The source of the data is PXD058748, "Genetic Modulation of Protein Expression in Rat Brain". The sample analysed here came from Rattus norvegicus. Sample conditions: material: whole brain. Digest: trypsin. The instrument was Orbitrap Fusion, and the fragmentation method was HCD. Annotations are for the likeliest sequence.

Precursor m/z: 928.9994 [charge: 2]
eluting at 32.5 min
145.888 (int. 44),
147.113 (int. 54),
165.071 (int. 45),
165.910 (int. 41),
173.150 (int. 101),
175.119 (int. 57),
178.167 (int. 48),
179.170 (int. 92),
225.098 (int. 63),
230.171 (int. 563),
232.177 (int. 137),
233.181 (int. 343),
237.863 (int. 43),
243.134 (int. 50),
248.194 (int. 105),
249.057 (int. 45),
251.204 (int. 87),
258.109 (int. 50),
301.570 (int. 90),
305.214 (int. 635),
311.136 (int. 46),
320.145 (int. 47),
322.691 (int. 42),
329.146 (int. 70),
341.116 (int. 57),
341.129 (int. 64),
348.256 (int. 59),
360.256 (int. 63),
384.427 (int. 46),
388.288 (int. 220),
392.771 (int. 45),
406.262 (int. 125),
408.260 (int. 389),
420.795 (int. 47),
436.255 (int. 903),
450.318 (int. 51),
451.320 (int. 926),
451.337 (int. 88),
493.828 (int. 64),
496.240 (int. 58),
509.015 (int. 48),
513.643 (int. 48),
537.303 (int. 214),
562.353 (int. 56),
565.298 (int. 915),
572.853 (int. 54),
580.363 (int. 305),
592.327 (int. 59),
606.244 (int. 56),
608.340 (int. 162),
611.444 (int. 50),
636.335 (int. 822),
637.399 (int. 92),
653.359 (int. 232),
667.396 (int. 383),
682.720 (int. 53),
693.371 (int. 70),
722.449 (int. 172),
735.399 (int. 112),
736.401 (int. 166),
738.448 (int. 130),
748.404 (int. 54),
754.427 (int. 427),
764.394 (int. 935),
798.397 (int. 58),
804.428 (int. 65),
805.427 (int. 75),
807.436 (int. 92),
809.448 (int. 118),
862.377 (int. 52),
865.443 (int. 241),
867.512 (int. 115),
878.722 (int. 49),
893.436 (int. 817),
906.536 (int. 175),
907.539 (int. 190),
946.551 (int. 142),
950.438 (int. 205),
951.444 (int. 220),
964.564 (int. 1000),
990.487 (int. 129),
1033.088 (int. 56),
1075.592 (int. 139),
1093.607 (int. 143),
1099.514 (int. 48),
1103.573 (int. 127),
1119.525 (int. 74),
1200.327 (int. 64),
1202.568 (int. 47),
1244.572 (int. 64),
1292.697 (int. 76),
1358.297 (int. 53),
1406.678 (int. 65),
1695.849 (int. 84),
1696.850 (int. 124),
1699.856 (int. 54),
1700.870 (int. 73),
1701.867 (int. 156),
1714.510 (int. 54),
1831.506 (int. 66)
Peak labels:
* 451.320 = y1+ +K(+304.21)
* 580.363 = y2+ +E
* 667.396 = y3+ +S
* 754.427 = y4+ +S
* 867.512 = y5+ +L
* 964.564 = y6+ +P
* 1093.607 = y7+ +E
* 1292.697 = y9+ +AQ
* 436.255 = b1+ +(+304.21)-M
* 565.298 = b2+ +E
* 636.335 = b3+ +A
* 764.394 = b4+ +Q
* 893.436 = b5+ +E
* 990.487 = b6+ +P
* 1103.573 = b7+ +L
* 1406.678 = b10+ +SSE
* 562.353 = y2-H2O+
* 946.551 = y6-H2O+
* 1075.592 = y7-H2O+
* 408.260 = a1+
* 537.303 = a2+
* 608.340 = a3+
* 736.401 = a4+
* 865.443 = a5+
* 258.109 = int QE
* 311.136 = int EAQ-H2O
* 329.146 = int EAQ
* 305.214 = whole tag
Rank 1: (+304.21)-MEAQEPLSSEK(+304.21)
How sure: 99%
Modified residues: a TMTpro tag on the N-terminus and a TMTpro tag on K11
Elemental formula: C67[13C]14H135N15[15N]4O27S
Precursor error: -0.2 ppm
Intensity explained: 61%
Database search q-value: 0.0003
Organism: Rattus norvegicus
Order taken from the database: none